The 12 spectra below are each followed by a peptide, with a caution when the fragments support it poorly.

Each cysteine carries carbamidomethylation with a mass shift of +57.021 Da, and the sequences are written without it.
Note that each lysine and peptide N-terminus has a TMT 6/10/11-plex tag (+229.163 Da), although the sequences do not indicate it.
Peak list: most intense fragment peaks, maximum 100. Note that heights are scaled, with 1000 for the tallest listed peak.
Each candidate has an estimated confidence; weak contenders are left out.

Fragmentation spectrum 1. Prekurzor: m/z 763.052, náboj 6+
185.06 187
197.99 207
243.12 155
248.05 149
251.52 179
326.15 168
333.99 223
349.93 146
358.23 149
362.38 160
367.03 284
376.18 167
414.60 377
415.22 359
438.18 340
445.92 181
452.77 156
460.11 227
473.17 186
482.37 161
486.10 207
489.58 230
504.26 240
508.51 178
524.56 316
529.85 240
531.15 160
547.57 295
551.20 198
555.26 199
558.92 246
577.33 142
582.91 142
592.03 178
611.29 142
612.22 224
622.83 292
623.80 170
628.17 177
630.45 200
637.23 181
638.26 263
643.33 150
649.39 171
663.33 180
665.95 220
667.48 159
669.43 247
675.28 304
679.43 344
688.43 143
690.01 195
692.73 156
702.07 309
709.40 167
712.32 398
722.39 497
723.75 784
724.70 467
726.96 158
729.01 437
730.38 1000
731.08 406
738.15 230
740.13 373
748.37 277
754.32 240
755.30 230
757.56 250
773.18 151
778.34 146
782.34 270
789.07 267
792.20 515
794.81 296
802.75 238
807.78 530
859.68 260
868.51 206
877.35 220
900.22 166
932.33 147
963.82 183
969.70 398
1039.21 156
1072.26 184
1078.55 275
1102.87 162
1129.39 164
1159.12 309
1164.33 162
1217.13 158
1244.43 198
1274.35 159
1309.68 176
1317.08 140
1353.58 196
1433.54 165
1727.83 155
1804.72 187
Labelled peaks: -
Putative peptide: none found

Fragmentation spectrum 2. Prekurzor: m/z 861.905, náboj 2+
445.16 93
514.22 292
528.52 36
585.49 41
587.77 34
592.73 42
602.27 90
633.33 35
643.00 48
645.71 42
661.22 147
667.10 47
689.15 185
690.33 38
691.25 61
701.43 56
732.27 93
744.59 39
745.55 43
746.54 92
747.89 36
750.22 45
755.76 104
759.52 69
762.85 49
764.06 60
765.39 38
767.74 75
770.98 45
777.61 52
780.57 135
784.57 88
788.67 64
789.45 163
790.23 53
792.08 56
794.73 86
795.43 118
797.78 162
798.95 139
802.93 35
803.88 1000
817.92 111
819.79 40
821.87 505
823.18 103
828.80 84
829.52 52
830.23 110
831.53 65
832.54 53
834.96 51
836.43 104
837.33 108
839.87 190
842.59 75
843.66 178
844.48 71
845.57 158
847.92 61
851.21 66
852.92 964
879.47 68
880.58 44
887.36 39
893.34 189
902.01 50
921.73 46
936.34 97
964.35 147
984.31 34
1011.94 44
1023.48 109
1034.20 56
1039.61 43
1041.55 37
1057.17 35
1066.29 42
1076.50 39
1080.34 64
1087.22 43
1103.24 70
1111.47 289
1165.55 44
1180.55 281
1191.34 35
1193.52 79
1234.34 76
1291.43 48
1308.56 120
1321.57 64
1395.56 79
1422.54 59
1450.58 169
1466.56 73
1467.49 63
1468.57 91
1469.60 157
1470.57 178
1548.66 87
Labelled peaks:
602.27  y5
689.15  y6 +S
836.43  y7 +F
893.34  y8 +G
964.35  y9 +A
1111.47  y10 +F
445.16  b2 +SQ
830.23  b5 +S(ph)FA
887.36  b6 +G
1291.43  b10
1548.66  b12 +QE
1180.55  y11-H3PO4
1308.56  y12-H3PO4
514.22  b3-H3PO4
661.22  b4-H3PO4
732.27  b5-H3PO4
936.34  b7-H3PO4
1023.48  b8-H3PO4
1080.34  b9-H3PO4
1193.52  b10-H3PO4
1321.57  b11-H3PO4
1450.58  b12-H3PO4
852.92  precursor-H2O++
690.33  y6 13C
Putative peptide: SQS(ph)FAGFSGLQER (prob. 98%)

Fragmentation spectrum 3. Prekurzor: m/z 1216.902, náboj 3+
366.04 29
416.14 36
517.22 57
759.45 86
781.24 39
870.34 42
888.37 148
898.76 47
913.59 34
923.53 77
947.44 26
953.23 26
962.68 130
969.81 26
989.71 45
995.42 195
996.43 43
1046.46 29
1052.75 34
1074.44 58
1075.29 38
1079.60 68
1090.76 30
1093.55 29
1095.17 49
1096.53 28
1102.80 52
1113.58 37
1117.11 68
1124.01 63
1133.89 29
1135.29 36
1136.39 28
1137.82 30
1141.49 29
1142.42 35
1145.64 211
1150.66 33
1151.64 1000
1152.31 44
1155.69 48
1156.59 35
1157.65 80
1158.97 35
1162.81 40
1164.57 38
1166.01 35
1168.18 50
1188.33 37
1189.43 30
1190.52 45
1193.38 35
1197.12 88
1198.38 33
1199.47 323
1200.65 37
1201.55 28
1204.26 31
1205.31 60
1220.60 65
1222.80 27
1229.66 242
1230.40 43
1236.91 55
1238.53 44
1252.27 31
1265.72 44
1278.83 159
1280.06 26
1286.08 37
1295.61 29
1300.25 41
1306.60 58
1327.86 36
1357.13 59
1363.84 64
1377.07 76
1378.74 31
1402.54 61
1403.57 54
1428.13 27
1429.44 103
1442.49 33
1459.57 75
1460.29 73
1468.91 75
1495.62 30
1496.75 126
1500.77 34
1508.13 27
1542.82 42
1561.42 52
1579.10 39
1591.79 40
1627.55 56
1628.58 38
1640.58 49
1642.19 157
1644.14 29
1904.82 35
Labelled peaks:
923.53  y8
1079.60  y10 +GV
1402.54  y13 +PPE
1459.57  y14 +G
1166.01  y22++
1278.83  y24++ +PQ
517.22  b3 +GTE
1093.55  b9
1117.11  y22-H3PO4++
1229.66  y24-H3PO4++
995.42  b9-H3PO4
1220.60  b11-H3PO4
962.68  b17-H3PO4++
1046.46  b19-H3PO4++
1591.79  b30-H3PO4++
996.43  b9-H3PO4 13C
1403.57  y13 13C
Putative peptide: GTEPS(ph)PGGTPQPSRPVS(ph)PAGPPEGVPEEAQPPR (prob. 65%) or GTEPSPGGT(ph)PQPSRPVS(ph)PAGPPEGVPEEAQPPR (prob. 25%)

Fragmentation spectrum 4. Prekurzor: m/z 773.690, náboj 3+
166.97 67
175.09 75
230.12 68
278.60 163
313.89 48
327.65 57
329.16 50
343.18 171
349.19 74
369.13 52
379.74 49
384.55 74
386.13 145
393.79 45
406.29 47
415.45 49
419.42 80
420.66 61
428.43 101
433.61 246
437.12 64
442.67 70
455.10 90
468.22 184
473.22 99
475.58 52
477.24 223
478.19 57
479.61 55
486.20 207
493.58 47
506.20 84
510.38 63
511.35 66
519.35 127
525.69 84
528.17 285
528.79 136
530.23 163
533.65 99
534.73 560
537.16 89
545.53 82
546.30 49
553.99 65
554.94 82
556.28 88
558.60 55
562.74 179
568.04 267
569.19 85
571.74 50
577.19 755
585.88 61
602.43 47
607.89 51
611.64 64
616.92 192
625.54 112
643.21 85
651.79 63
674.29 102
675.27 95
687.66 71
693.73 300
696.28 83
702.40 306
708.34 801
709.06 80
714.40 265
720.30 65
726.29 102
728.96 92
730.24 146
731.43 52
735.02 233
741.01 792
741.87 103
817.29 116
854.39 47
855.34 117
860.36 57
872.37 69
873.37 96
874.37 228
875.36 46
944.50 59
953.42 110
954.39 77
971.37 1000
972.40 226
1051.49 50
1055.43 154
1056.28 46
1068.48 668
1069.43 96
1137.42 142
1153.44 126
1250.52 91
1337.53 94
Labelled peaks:
175.09  y1 +R
386.13  y3 +PN
473.22  y4 +S
530.23  y5 +G
643.21  y6 +I
730.24  y7 +S
817.29  y8 +S
874.37  y9 +G
1068.48  y11 +PP
534.73  y11++
327.65  b3++ +RTS(ph)
442.67  b5++ +ET
369.13  y3-NH3
1051.49  y11-NH3
525.69  y11-H2O++
556.28  b3-H3PO4
278.60  b3-H3PO4++
343.18  b4-H3PO4++
393.79  b5-H3PO4++
873.37  b6-H3PO4
1153.44  b8-H3PO4
577.19  b8-H3PO4++
674.29  b10-H3PO4++
714.40  b10-H2O++
486.20  y10++ or b6++
953.42  b6-H2O or y10-H2O
971.37  b6 or y10
1250.52  b9-H3PO4 or y13-H3PO4
741.01  precursor-H3PO4+++
731.43  y7 13C
1069.43  y11 13C
Putative peptide: RTS(ph)ETSIS(ph)PPGSSIGSPNR (prob. 80%) or RT(ph)SETSIS(ph)PPGSSIGSPNR (prob. 15%) or RTS(ph)ETS(ph)ISPPGSSIGSPNR (prob. 5%)

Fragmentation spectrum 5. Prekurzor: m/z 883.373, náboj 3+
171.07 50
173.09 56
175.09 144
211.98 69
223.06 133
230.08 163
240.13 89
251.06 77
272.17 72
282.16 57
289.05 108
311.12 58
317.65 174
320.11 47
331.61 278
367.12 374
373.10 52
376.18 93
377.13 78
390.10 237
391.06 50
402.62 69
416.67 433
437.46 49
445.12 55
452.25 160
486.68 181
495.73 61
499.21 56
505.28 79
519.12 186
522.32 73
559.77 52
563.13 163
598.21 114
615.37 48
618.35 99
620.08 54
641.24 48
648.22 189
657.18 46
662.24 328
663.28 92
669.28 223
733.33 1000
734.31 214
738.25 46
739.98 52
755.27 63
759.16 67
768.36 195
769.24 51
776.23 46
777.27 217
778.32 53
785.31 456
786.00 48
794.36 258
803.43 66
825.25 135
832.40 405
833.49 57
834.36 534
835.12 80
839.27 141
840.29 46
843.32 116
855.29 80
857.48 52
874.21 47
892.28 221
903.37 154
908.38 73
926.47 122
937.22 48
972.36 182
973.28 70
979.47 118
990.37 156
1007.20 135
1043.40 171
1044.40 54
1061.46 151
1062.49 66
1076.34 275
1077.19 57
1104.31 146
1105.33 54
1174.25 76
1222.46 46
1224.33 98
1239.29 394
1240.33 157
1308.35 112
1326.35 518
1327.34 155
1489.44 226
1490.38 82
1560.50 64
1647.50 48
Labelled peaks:
175.09  y1 +R
289.05  y2 +N
390.10  y3 +T
519.12  y4 +E
648.22  y5 +E
777.27  y6 +E
892.28  y7 +D
1007.20  y8 +D
1174.25  y9 +S(ph)
669.28  y10++ +Y
794.36  y12++ +YS
563.13  b2 +M(ox)W
662.24  b3 +V
331.61  b3++
733.33  b4 +A
367.12  b4++
832.40  b5 +V
416.67  b5++
903.37  b6 +A
452.25  b6++
990.37  b7 +S
1061.46  b8 +A
373.10  y3-NH3
874.21  y7-H2O
1076.34  y9-H3PO4
620.08  y10-H3PO4++
1489.44  y12-H3PO4
785.31  y12-H2O++
1560.50  y13-H3PO4
1647.50  y14-H3PO4
972.36  b7-H2O
1043.40  y18++ or b8-H2O
391.06  y3 13C
663.28  b3 13C
734.31  b4 13C
778.32  y6 13C
833.49  b5 13C
973.28  b7-H2O 13C
1062.49  b8 13C
1077.19  y9-H3PO4 13C
1490.38  y12-H3PO4 13C
Putative peptide: M(ox)WVAVASAYSYS(ph)DDEEETNR (prob. 95%)

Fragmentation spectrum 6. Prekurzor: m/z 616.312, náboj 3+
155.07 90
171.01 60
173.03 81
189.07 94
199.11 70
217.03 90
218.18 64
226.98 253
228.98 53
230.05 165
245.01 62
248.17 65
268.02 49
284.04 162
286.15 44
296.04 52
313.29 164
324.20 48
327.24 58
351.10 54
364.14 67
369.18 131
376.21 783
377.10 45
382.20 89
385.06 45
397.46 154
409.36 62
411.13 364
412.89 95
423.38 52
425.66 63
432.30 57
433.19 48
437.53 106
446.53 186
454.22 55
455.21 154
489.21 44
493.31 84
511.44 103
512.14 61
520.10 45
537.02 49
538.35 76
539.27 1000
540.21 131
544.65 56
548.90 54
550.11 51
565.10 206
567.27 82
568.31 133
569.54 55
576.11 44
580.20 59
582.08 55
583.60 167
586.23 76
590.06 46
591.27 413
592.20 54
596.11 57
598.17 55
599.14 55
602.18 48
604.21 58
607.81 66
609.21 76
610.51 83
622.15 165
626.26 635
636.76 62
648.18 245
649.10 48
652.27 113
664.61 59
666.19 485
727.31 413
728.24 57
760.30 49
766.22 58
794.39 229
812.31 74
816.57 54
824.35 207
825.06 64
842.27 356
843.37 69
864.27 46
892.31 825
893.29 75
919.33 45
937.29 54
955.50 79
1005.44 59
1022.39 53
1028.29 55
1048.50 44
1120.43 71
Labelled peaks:
376.21  y1 +K
189.07  y1++
539.27  y2 +Y
626.26  y3 +S
727.31  y4 +T
842.27  y5 +D
955.50  y6 +L
591.27  y8++ +PE
411.13  b1 +T(ph)
666.19  b4 +PTG
382.20  b5++ +P
892.31  b6 +E
446.53  b6++
1005.44  b7 +L
1120.43  b8 +D
824.35  y5-H2O
568.31  b4-H3PO4
648.18  b4-H2O
794.39  b6-H3PO4
437.53  b6-H2O++
454.22  b7-H3PO4++
1022.39  b8-H3PO4
583.60  precursor-H3PO4+++
610.51  precursor-H2O+++
377.10  y1 13C
540.21  y2 13C
649.10  b4-H2O 13C
728.24  y4 13C
843.37  y5 13C
893.29  b6 13C
Putative peptide: T(ph)PTGPELDTSYK (prob. 99%)

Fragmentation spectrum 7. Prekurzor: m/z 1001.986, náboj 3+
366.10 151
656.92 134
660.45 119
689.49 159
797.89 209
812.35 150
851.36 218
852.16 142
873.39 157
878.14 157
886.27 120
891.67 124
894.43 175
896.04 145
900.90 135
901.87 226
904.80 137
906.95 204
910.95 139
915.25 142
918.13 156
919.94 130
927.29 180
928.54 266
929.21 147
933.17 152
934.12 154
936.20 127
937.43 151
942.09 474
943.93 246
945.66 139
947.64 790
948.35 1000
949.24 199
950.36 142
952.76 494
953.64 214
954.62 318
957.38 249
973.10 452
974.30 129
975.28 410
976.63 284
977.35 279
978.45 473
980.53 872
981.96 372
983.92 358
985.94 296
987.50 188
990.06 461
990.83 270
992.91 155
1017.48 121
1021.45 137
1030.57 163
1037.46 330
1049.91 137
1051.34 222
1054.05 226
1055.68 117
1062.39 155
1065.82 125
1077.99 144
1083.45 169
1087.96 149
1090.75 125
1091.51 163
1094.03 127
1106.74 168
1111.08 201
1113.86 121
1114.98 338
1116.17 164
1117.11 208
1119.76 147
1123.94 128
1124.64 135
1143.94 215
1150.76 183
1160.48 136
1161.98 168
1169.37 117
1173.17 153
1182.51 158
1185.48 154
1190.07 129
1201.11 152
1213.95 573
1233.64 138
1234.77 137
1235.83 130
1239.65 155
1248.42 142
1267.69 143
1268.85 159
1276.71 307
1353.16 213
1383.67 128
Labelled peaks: -
Putative peptide: not identified

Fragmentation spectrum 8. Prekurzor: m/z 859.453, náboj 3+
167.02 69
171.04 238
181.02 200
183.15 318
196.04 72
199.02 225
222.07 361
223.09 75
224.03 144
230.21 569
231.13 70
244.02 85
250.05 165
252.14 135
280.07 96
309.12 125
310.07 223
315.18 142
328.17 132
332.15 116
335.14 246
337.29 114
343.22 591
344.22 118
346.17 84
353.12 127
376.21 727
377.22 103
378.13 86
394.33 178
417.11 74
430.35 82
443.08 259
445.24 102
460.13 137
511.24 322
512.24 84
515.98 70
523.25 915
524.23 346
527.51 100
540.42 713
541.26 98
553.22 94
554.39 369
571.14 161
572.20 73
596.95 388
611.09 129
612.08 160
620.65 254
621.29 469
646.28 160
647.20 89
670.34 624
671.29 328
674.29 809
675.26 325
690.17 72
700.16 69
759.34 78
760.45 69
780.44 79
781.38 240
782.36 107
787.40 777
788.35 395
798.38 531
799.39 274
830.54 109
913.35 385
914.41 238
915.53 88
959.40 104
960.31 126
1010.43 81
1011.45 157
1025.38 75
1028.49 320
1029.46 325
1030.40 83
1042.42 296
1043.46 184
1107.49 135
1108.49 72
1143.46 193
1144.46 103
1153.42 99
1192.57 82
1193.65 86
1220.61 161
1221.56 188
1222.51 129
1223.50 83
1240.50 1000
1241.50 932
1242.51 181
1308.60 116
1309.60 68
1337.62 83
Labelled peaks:
376.21  y1 +K
523.25  y2 +F
670.34  y3 +F
798.38  y4 +Q
913.35  y5 +D
1042.42  y6 +E
1143.46  y7 +T
1240.50  y8 +P
343.22  b1 +L
511.24  b3 +PA
674.29  b4 +Y
787.40  b5 +L
959.40  b7 +AT
780.44  y4-H2O
781.38  y4-NH3
1025.38  y6-NH3
1028.49  b8-H3PO4
315.18  a1
646.28  a4
377.22  y1 13C
512.24  b3 13C
524.23  y2 13C
671.29  y3 13C
675.26  b4 13C
782.36  y4-NH3 13C
788.35  b5 13C
799.39  y4 13C
914.41  y5 13C
1043.46  y6 13C
1144.46  y7 13C
1241.50  y8 13C
Putative peptide: LPAYLATS(ph)PIPTEDQFFK (prob. 90%) or LPAYLAT(ph)SPIPTEDQFFK (prob. 10%)

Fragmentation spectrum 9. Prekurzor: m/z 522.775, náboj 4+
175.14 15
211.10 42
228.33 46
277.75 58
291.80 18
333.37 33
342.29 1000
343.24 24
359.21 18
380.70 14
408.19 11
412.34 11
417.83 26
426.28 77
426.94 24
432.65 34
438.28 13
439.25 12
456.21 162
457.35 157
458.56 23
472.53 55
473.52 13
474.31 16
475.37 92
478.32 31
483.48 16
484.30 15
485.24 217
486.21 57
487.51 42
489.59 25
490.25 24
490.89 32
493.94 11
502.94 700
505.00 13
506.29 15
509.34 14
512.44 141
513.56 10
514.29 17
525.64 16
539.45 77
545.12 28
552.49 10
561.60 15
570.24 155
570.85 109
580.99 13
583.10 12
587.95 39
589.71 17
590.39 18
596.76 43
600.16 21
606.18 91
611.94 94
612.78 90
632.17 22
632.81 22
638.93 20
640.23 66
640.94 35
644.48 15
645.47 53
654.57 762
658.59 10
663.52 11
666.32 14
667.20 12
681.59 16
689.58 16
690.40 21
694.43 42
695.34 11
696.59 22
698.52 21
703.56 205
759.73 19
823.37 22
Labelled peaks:
456.21  y4
570.24  y10++
502.94  y13+++ +PLR
703.56  b10++
485.24  b3-H3PO4
426.28  b6-H3PO4++
539.45  b8-H3PO4++
654.57  b10-H3PO4++
606.18  b15-H3PO4+++
486.21  b3-H3PO4 13C
Putative peptide: SVS(ph)PLRPETEARPPSR (prob. 80%) or S(ph)VSPLRPETEARPPSR (prob. 15%)

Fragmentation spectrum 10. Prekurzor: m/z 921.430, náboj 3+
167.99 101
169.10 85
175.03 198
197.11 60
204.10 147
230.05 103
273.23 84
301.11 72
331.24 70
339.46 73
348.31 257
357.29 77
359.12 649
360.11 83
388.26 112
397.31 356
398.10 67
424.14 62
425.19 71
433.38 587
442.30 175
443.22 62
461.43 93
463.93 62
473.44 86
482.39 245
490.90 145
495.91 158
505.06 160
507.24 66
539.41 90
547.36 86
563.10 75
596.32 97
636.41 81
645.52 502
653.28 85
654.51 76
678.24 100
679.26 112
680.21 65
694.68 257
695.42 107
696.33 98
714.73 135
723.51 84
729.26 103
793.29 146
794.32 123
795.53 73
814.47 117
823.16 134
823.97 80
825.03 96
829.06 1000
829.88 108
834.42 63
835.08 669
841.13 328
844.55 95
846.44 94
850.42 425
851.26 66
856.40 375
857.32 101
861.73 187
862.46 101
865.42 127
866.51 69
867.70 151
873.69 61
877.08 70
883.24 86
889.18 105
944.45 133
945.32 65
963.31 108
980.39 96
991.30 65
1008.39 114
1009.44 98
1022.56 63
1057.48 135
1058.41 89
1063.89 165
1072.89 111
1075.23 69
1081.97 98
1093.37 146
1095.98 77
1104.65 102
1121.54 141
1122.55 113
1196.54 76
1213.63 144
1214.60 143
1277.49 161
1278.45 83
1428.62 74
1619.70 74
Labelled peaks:
175.03  y1 +R
359.12  y3 +PS
963.31  y8
482.39  y8++
596.32  y10++ +LD
301.11  b1 +A
1008.39  b8
1121.54  b9 +I
678.24  y5-H2O
865.42  y8-H3PO4
433.38  y8-H3PO4++
490.90  y9-H3PO4++
547.36  y10-H3PO4++
829.06  y15-H3PO4++
991.30  b8-NH3
1277.49  b11-H3PO4
273.23  a1
397.31  y6++ or b6++
645.52  y12-H3PO4++ or y11++
695.42  y6-H3PO4 or y18+++
793.29  y6 or b6
980.39  y9-H3PO4 or a8
360.11  y3 13C
866.51  y8-H3PO4 13C
1122.55  b9 13C
1278.45  b11-H3PO4 13C
Putative peptide: AGM(ox)SSNQSISS(ph)PVLDAVPRT(ph)PSR (prob. 75%) or AGM(ox)SSNQSIS(ph)SPVLDAVPRT(ph)PSR (prob. 10%) or AGM(ox)S(ph)SNQSISSPVLDAVPRT(ph)PSR (prob. 5%)

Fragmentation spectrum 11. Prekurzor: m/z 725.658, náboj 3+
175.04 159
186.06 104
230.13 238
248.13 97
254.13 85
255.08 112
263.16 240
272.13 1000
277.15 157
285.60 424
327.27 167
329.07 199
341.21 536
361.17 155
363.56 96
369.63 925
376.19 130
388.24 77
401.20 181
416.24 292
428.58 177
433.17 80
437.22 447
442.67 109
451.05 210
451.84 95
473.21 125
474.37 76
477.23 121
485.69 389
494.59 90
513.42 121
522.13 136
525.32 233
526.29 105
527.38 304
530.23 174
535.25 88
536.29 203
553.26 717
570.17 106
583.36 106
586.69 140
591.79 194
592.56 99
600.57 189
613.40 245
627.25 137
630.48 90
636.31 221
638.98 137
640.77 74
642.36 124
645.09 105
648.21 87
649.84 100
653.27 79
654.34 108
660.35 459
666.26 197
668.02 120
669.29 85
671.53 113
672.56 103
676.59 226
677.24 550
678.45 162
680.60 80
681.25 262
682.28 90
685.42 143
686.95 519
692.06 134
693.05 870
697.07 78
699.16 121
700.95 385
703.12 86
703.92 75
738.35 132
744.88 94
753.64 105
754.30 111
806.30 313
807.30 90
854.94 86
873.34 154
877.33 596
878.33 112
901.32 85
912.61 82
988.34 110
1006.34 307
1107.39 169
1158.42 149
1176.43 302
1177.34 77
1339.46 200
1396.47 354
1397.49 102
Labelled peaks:
175.04  y1 +R
272.13  y2 +P
401.20  y3 +E
530.23  y4 +E
677.24  y5 +F
806.30  y6 +E
877.33  y7 +A
1006.34  y8 +E
1107.39  y9 +T
329.07  b1 +V
416.24  b2 +S
553.26  b3 +H
277.15  b3++
681.25  b4 +Q
341.21  b4++
738.35  b5 +G
369.63  b5++
901.32  b6 +Y
649.84  b9++ +S(ph)TE
685.42  b10++ +A
254.13  y2-H2O
255.08  y2-NH3
1176.43  y10-H3PO4
535.25  b3-H2O
485.69  b7-H3PO4++
536.29  b8-H3PO4++
640.77  b9-H2O++
636.31  b10-H3PO4++
700.95  b11-H3PO4++
388.24  a2
525.32  a3
653.27  a4
693.05  precursor-H3PO4+++
682.28  b4 13C
807.30  y6 13C
878.33  y7 13C
1177.34  y10-H3PO4 13C
Putative peptide: VSHQGYS(ph)TEAEFEEPR (prob. 95%) or VSHQGYST(ph)EAEFEEPR (prob. 5%)

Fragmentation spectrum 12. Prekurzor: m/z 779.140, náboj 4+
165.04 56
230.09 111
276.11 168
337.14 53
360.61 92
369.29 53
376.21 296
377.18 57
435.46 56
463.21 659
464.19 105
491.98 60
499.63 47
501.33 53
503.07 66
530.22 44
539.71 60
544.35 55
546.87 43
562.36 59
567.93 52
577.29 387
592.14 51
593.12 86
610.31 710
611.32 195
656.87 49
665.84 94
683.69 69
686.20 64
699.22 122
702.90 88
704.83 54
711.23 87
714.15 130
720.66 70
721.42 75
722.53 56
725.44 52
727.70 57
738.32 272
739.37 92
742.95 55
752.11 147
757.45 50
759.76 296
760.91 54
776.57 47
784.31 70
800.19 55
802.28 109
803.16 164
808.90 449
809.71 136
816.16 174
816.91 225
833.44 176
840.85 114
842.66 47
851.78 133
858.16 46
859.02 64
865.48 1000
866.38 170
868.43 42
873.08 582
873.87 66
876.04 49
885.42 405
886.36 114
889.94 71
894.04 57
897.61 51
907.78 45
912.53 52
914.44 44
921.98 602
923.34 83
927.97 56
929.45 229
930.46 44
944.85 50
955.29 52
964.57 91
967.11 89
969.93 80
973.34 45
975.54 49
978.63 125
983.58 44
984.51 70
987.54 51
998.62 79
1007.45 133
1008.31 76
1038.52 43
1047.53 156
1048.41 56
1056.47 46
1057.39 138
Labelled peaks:
376.21  y1 +K
463.21  y2 +S
610.31  y3 +F
738.32  y4 +Q
885.42  y5 +F
984.51  y6 +V
955.29  b5
665.84  b8++ +EVM(ox)
808.90  b11++ +GDN
865.48  b12++ +L
921.98  b13++ +L
978.63  b14++ +L
868.43  y5-NH3
702.90  b10-H3PO4++
759.76  b11-H3PO4++
873.08  b13-H3PO4++
929.45  b14-H3PO4++
969.93  b14-NH3++ or b14-H2O++
377.18  y1 13C
464.19  y2 13C
611.32  y3 13C
739.37  y4 13C
886.36  y5 13C
Putative peptide: T(ph)WSRDEVM(ox)GDNLLLSSVFQFSK (prob. 70%) or TWS(ph)RDEVM(ox)GDNLLLSSVFQFSK (prob. 30%)

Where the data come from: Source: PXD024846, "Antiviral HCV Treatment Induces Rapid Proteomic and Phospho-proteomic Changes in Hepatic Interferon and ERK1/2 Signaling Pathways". The sample analysed here came from Homo sapiens. Instrument: Orbitrap Fusion. MS2 resolution: low (0.5 m/z tolerance).